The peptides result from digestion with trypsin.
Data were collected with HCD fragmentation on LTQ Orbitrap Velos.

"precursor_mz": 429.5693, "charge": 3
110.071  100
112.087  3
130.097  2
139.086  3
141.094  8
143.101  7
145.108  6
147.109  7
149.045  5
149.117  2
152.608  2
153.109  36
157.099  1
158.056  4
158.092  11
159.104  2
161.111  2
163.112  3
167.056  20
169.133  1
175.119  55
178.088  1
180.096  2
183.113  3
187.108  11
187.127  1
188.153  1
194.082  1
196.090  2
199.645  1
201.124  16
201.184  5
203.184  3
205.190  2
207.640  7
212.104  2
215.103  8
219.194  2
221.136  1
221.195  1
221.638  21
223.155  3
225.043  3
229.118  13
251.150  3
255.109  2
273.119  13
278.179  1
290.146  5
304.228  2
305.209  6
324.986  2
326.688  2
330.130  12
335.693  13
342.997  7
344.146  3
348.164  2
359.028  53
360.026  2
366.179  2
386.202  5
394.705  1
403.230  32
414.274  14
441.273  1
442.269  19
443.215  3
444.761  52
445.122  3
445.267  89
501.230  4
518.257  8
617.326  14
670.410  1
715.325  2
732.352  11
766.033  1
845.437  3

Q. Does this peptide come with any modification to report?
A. Yes: an iTRAQ 8-plex tag on the N-terminus.

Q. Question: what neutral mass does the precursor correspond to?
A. The value is 1285.686 Da, the product of (m/z − 1.00728) and 3.

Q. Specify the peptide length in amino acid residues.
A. Residue count: 8.

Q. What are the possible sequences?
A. (itraq8)-HLDVDLDR
How sure: firm

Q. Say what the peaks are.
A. H immonium = 110.071; y(1) = 175.119; y(3) = 403.230; b(1)^2 = 221.638; b(1) = 442.269; int(LD-CO) = 201.124; a(1) = 414.274; y(5) = 617.326; y(2)-NH3 = 273.119; int(LD) = 229.118; b(3)^2 = 335.693; int(DVD) = 330.130; y(6) = 732.352; y(1)-NH3 = 158.092; int(DV-CO) = 187.108; int(DV) = 215.103; y(4) = 518.257; intact tag = 305.209; y(3)-NH3 = 386.202; y(2) = 290.146; y(4)-NH3 = 501.230; int(DLD) = 344.146; y(7) = 845.437; int(LDVD) = 443.215; R-NH3 immonium = 112.087; y(6)-NH3 = 715.325; b(3)-H2O^2 = 326.688; b(2)^2 = 278.179

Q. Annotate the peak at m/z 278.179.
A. The ion observed at m/z 278.179 is b(2)^2. It represents the first 2 residues (HL), charge 2+.